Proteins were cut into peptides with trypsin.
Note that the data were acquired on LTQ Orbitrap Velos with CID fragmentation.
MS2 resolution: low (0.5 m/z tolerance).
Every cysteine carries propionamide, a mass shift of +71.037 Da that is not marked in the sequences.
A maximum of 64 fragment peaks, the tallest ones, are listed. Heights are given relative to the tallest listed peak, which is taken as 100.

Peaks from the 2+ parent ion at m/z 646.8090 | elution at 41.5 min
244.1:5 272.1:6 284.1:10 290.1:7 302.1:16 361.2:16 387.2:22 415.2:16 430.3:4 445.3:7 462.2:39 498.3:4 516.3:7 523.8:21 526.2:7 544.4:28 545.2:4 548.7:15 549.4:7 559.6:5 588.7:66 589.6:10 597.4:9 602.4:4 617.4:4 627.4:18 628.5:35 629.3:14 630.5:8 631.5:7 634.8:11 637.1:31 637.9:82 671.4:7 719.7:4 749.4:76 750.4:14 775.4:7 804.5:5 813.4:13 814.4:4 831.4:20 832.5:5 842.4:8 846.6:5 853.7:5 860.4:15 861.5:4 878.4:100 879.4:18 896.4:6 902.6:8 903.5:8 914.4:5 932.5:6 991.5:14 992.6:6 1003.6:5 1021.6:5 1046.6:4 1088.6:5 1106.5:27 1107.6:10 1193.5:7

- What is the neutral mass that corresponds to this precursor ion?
  The neutral mass is 1291.603 Da, from (m/z − 1.00728) × 2.

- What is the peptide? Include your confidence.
  VSDIETWTADR [near certain, 99%]

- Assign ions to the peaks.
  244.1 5 ?
272.1 6 y2-H2O
284.1 10 b3-H2O
290.1 7 y2
302.1 16 b3
361.2 16 y3
387.2 22 a4
415.2 16 b4
430.3 4 ?
445.3 7 y4-NH3
462.2 39 y4
498.3 4 ?
516.3 7 a5
523.8 21 ?
526.2 7 b5-H2O
544.4 28 b5
545.2 4 b5 M+1
548.7 15 ?
549.4 7 ?
559.6 5 ?
588.7 66 ?
589.6 10 ?
597.4 9 y10++
602.4 4 ?
617.4 4 a6
627.4 18 b6-H2O
628.5 35 ?
629.3 14 ?
630.5 8 ?
631.5 7 ?
634.8 11 ?
637.1 31 ?
637.9 82 precursor-H2O++
671.4 7 ?
719.7 4 ?
749.4 76 y6
750.4 14 y6 M+1
775.4 7 ?
804.5 5 ?
813.4 13 b7-H2O
814.4 4 b7-H2O M+1
831.4 20 b7
832.5 5 b7 M+1
842.4 8 ?
846.6 5 ?
853.7 5 ?
860.4 15 y7-H2O
861.5 4 y7-H2O M+1
878.4 100 y7
879.4 18 y7 M+1
896.4 6 ?
902.6 8 ?
903.5 8 ?
914.4 5 b8-H2O
932.5 6 b8
991.5 14 y8
992.6 6 y8 M+1
1003.6 5 b9
1021.6 5 ?
1046.6 4 ?
1088.6 5 y9-H2O
1106.5 27 y9
1107.6 10 y9 M+1
1193.5 7 y10

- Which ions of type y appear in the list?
  y2, y3, y4, y6, y7, y8, y9 and y10.